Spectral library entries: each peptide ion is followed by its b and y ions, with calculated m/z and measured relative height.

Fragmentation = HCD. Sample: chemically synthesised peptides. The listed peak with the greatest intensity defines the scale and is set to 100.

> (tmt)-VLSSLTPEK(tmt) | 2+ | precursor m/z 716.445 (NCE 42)
329.239;80(b1+) 376.276;48(y1+) 442.323;37(b2+) 505.318;8(y2+) 529.355;35(b3+)
602.371;100(y3+) 616.387;44(b4+) 703.419;22(y4+) 729.471;27(b5+) 816.503;6(y5+)
830.518;20(b6+) 903.535;5(y6+) 990.567;10(y7+) 1103.651;7(y8+)

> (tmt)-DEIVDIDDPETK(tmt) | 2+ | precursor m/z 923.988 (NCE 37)
345.197;21(b1+) 376.276;25(y1+) 474.240;50(b2+) 477.323;22(y2+) 587.324;32(b3+)
606.366;3(y3+) 686.392;17(b4+) 703.419;100(y4+) 801.419;51(b5+) 818.446;11(y5+)
914.503;8(b6+) 933.473;7(y6+) 1029.530;14(b7+) 1046.557;7(y7+) 1144.557;32(b8+)
1161.584;5(y8+) 1260.652;4(y9+) 1370.652;1(b10+) 1373.736;1(y10+) 1502.779;1(y11+)

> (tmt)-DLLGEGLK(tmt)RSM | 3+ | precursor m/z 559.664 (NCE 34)
150.058;5(y1+) 237.090;5(y2+) 345.197;31(b1+) 458.281;26(b2+) 460.781;100(y6++)
525.302;5(y7++) 553.813;8(y8++) 571.365;23(b3+) 610.355;13(y9++) 628.387;26(b4+)
642.900;21(b8++) 666.897;49(y10++) 757.429;38(b5+) 814.451;18(b6+)

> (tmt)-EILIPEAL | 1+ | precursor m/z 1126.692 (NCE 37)
132.102;1(y1+) 359.213;73(b1+) 429.234;4(y4+) 472.297;100(b2+) 585.381;98(b3+)
698.465;10(b4+) 768.487;2(y7+)

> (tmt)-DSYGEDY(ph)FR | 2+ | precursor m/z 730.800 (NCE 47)
175.119;100(y1+) 322.187;18(y2+) 345.197;76(b1+) 405.147;2(y5++) 432.229;46(b2+)
565.217;44(y3+) 595.292;21(b3+) 652.314;27(b4+) 680.244;10(y4+) 781.357;16(b5+)
866.308;8(y6+) 896.383;43(b6+) 1029.371;2(y7+) 1116.403;6(y8+)

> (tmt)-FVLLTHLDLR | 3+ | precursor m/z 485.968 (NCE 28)
175.119;13(y1+) 288.203;100(y2+) 327.190;42(y5++) 377.714;31(y6++) 403.230;19(y3+)
470.795;25(b6++) 476.307;28(b2+) 516.314;46(y4+) 527.337;12(b7++) 584.850;82(b8++)
589.391;58(b3+) 653.373;51(y5+) 702.475;45(b4+) 754.421;29(y6+) 803.523;37(b5+)
867.505;10(y7+)

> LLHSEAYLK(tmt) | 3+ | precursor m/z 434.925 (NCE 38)
245.184;1(y2++) 364.234;12(b3+) 376.276;100(y1+) 451.266;4(b4+) 489.360;45(y2+)
580.309;7(b5+) 651.346;11(b6+) 652.423;2(y3+) 814.409;1(b7+)

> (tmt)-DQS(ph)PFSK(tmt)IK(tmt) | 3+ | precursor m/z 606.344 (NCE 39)
345.197;40(b1+) 376.276;37(y1+) 423.812;7(y3++) 467.328;19(y4++) 473.256;16(b2+)
489.360;16(y2+) 540.863;7(y5++) 589.389;100(y6++) 933.650;4(y4+)

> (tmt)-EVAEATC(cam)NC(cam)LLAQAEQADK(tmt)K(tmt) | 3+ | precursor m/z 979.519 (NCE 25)
359.213;13(b1+) 367.270;100(y2++) 376.276;14(y1+) 424.784;4(y3++) 458.281;12(b2+)
460.302;3(y4++) 524.332;17(y5++) 529.318;8(b3+) 588.853;6(y6++) 624.372;11(y7++)
658.361;17(b4+) 688.401;13(y8++) 723.919;15(y9++) 729.398;13(b5+) 733.534;7(y2+)
780.461;10(y10++) 830.446;9(b6+) 837.004;4(y11++) 848.561;9(y3+) 917.019;3(y12++)
919.598;8(y4+) 990.476;4(b7+) 1047.656;8(y5+) 1054.056;8(y14++) 1104.579;19(y15++)
1140.098;18(y16++) 1176.699;12(y6+) 1204.619;9(y17++) 1240.138;16(y18++) 1247.736;12(y7+)
1264.550;5(b9+) 1281.141;9(b19++) 1289.672;13(y19++) 1375.795;6(y8+) 1377.634;8(b10+)
1446.832;10(y9+) 1490.718;7(b11+) 1559.916;3(y10+) 1561.755;4(b12+) 1689.814;2(b13+)

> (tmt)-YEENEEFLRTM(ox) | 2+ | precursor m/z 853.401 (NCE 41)
166.053;7(y1+) 267.101;8(y2+) 342.181;12(y5++) 393.234;36(b1+) 522.276;47(b2+)
651.319;44(b3+) 683.354;2(y5+) 720.354;12(b9++) 765.362;49(b4+) 770.878;1(b10++)
812.397;4(y6+) 894.404;71(b5+) 1023.447;100(b6+) 1170.515;50(b7+) 1283.599;27(b8+)

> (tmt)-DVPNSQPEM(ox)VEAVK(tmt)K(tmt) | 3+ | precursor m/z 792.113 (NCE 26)
345.197;34(b1+) 367.270;7(y2++) 376.276;22(y1+) 416.805;7(y3++) 444.266;100(b2+)
452.323;38(y4++) 516.845;15(y5++) 541.318;2(b3+) 566.379;6(y6++) 639.896;14(y7++)
655.361;10(b4+) 733.534;21(y2+) 752.944;82(y9++) 816.973;4(y10++) 832.602;12(y3+)
860.489;7(y11++) 870.452;67(b6+) 903.639;14(y4+) 917.511;4(y12++) 966.037;86(y13++)
967.505;1(b7+) 1000.032;15(b14++) 1015.571;15(y14++) 1032.682;12(y5+) 1096.547;8(b8+)
1131.750;6(y6+) 1278.786;3(y7+) 1471.694;4(b11+) 1504.881;5(y9+)